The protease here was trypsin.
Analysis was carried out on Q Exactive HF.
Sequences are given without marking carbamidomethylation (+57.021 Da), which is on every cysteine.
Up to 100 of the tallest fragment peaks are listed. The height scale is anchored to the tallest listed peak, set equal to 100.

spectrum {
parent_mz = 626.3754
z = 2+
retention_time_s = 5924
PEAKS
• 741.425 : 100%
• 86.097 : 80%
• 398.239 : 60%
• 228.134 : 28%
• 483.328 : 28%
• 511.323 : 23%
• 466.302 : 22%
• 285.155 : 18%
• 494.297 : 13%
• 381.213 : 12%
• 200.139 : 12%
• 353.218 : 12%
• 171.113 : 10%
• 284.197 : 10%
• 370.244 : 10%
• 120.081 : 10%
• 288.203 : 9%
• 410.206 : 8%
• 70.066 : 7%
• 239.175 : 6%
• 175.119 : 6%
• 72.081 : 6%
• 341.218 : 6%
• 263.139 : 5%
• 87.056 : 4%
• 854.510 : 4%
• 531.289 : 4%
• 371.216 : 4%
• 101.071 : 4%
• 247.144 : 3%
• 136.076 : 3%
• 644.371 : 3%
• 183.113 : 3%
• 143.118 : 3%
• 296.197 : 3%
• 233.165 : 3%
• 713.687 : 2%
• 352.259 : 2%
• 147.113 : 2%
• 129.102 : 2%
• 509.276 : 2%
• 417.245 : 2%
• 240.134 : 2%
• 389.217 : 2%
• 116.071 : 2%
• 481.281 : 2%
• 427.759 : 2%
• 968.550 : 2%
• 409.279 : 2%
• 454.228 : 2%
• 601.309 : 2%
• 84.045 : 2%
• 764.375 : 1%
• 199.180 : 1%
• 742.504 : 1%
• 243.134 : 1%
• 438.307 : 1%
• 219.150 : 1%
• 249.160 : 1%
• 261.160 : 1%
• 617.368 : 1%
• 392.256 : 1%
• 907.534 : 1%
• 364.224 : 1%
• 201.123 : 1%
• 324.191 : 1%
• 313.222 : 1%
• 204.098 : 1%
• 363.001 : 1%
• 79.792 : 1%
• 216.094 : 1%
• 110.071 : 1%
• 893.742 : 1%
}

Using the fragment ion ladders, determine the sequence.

The precursor sits at m/z 626.3754 with charge 2+, so the neutral mass is 1250.736 Da.

y fragments, read from the C-terminus, starting with one water and one proton (19.018):
y1 175.119: +156.101 = R
y2 288.203: +113.084 = L/I
y3 417.245: +129.042 = E
y4 531.289: +114.044 = N
y5 644.371: +113.082 = L/I
y6 741.425: +97.054 = P
y7 854.510: +113.085 = L/I
y8 968.550: +114.040 = N
Interval from the last y ion to the full peptide (MH+): 283.19 = a gap, left open

b ladder, read from the N-terminal end, beginning with a proton (1.007):
b2 171.113: +170.106 = a gap that fits A + V, or G + L/I (order open)
b3 284.197: +113.084 = L/I
b4 398.239: +114.042 = N
b5 511.323: +113.084 = L/I

That gives (170.106 Da)LNLPLNELR; these steps do not settle the rest. L is written for L/I.

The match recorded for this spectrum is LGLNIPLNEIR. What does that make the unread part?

LG weighs 170.106, for the gap of 170.106.
Total: 1250.735 Da calculated, 1250.736 Da from the precursor.

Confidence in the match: firm, 99%
Annotation:
ion	m/z
y6	741.425
immonium L/I	86.097
b4	398.239
internal LN	228.134
a5	483.328
b5	511.323
internal GLN	285.155
b5-NH3	494.297
b4-NH3	381.213
internal LN-CO	200.139
b2	171.113
b3	284.197
a4	370.244
y2	288.203
immonium P	70.066
y1	175.119
internal LNI	341.218
immonium N	87.056
y7	854.510
y4	531.289
y6^2	371.216
y5	644.371
a2	143.118
y3	417.245
y7^2	427.759
y8	968.550
internal PLNE	454.228
immonium E-H2O	84.045
internal EI	243.134
precursor-H2O^2	617.368